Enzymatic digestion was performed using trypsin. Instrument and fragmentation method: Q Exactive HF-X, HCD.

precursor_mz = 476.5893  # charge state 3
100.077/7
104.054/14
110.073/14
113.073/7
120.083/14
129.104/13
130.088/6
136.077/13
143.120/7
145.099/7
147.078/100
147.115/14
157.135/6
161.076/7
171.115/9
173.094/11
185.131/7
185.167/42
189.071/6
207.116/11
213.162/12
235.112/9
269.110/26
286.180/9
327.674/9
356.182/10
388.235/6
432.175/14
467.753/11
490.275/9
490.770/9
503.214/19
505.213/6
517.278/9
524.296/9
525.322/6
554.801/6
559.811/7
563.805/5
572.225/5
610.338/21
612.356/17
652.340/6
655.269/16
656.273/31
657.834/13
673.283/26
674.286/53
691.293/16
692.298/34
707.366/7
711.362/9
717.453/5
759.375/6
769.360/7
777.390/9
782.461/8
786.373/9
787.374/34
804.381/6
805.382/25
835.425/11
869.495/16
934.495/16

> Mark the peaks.
147.115 y1
525.322 y4
612.356 y5
782.461 y7
869.495 y8
563.805 y10^2
657.834 y12^2
171.115 b2
129.104 y1-H2O
130.088 y1-NH3
490.275 y9-H2O^2
490.770 y9-NH3^2
554.801 y10-H2O^2
143.120 a2
104.054 imm. M
110.073 imm. H

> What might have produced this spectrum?
LGMEQSAVSHQLK
Estimated probability: 99%